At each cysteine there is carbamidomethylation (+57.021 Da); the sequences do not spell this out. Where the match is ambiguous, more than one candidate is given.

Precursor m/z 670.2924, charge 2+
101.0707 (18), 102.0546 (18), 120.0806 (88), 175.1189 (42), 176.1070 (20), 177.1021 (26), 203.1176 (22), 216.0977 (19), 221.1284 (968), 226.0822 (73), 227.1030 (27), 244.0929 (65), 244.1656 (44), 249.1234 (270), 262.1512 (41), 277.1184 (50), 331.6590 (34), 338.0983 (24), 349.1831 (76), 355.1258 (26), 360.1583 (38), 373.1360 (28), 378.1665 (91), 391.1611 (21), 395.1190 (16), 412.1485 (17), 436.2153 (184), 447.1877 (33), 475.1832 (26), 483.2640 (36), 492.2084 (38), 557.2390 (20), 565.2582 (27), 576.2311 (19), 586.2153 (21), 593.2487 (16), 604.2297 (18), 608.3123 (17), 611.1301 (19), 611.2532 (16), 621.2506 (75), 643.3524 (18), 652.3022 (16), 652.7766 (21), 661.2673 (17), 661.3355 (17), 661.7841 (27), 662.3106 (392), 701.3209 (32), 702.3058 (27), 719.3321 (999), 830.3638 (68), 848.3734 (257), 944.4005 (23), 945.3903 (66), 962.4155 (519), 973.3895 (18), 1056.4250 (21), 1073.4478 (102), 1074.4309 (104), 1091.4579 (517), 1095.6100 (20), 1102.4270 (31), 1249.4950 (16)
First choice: TFENEGPESSSR
ID confidence: 99%
Could also be: none found
Mods: none; Chemical formula: C54H82N16O24; Error: +1.1 ppm; Explained intensity: 91%; Residues the ladder does not order: T1-F2
Fragment ions:
y1+ +R: 175.1189
y2+ +S: 262.1512
y3+ +S: 349.1831
y4+ +S: 436.2153
y5+ +E: 565.2582
y6+ +P: 662.3106
y6++: 331.6590
y7+ +G: 719.3321
y8+ +E: 848.3734
y9+ +N: 962.4155
y10+ +E: 1091.4579
b2+ +TF: 249.1234
b3+ +E: 378.1665
b4+ +N: 492.2084
b5+ +E: 621.2506
y7-H2O+: 701.3209
y7-NH3+: 702.3058
y8-H2O+: 830.3638
y9-H2O+: 944.4005
y9-NH3+: 945.3903
y10-H2O+: 1073.4478
y10-NH3+: 1074.4309
y11-NH3++: 611.2532
b3-H2O+: 360.1583
b4-NH3+: 475.1832
b5-NH3+: 604.2297
b9-H2O+: 973.3895
a2+: 221.1284
p-NH3++: 661.7841
int(EN-CO): 216.0977
int(EN-H2O): 226.0822
int(PE): 227.1030
int(EN): 244.0929
int(FE): 277.1184
int(ENE-H2O): 355.1258
int(ENE): 373.1360
int(FEN): 391.1611
imm E: 102.0546
imm F: 120.0806

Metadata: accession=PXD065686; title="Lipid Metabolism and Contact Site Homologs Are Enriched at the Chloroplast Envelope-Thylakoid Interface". Organism(s): Lathyrus oleraceus. Sample conditions: material: chloroplast membrane fraction; extract: sucrose gradient membrane fraction, in-gel tryptic digest. Proteins were digested with trypsin. Which instrument? Orbitrap Eclipse.